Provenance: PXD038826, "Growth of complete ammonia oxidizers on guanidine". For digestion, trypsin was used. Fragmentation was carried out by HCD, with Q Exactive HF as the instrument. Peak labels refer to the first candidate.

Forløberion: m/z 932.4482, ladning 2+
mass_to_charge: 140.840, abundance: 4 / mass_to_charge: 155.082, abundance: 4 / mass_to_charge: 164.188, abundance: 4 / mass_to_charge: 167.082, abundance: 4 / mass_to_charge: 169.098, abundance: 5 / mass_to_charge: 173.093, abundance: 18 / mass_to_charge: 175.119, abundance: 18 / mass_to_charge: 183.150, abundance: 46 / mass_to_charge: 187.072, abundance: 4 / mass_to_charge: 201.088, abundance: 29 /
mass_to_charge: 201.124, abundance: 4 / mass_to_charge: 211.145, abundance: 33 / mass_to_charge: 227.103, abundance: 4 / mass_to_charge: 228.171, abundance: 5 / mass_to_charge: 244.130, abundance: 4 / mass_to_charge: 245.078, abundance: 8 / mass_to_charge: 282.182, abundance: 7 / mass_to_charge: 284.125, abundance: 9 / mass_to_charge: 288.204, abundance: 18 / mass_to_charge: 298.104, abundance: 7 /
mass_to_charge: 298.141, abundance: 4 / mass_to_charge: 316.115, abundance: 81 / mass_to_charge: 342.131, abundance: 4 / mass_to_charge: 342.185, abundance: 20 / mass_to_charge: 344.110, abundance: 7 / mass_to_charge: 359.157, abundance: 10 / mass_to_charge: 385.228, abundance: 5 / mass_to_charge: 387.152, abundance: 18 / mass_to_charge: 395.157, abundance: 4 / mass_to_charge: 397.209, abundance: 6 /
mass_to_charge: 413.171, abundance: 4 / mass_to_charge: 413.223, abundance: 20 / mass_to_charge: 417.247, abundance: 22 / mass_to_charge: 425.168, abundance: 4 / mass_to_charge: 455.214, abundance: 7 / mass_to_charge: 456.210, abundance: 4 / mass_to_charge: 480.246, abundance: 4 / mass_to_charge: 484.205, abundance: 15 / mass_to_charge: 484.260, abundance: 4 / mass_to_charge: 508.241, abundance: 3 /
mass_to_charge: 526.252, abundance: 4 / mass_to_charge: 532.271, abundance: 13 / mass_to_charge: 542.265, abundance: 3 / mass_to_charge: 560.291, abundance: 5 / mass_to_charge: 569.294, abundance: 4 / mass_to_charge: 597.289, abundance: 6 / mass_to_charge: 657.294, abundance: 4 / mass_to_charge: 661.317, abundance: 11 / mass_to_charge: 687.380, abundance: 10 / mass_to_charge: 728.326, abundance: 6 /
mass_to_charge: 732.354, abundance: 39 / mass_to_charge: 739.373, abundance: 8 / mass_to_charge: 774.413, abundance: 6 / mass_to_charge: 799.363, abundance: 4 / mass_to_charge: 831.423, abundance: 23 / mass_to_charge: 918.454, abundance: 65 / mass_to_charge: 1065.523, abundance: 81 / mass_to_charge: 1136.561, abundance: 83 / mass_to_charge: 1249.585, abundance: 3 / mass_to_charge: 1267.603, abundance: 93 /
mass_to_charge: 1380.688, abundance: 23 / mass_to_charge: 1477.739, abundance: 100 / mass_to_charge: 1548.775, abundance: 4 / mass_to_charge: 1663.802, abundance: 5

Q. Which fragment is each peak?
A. 169.098 int AP, 173.093 a2, 175.119 y1, 183.150 int PI-CO, 187.072 int DA, 201.088 b2, 211.145 int PI, 245.078 int ED, 282.182 int API, 284.125 int DAP, 288.204 y2, 298.104 b3-H2O, 316.115 b3, 342.185 int PIM, 359.157 a4, 387.152 b4, 397.209 int DAPI, 413.171 int EDAP, 413.223 int APIM, 417.247 y3, 456.210 a5, 484.205 b5, 532.271 y4, 560.291 int PIMAF, 569.294 a6, 597.289 b6, 661.317 y5, 728.326 b7, 732.354 y6, 739.373 y13^2+, 799.363 b8, 831.423 y7, 918.454 y8, 1065.523 y9, 1136.561 y10, 1249.585 y11-H2O, 1267.603 y11, 1380.688 y12, 1477.739 y13, 1548.775 y14, 1663.802 y15

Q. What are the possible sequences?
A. AEDAPIMAFSVAEDELR
Estimated confidence: near certain

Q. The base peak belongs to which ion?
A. That's y13 at m/z 1477.739, in other words the last 13 residues (PIMAFSVAEDELR), charge 1+.

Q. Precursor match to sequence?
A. From the calculated m/z, 932.4433, an error of +5.3 ppm follows.

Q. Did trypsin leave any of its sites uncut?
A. It has none.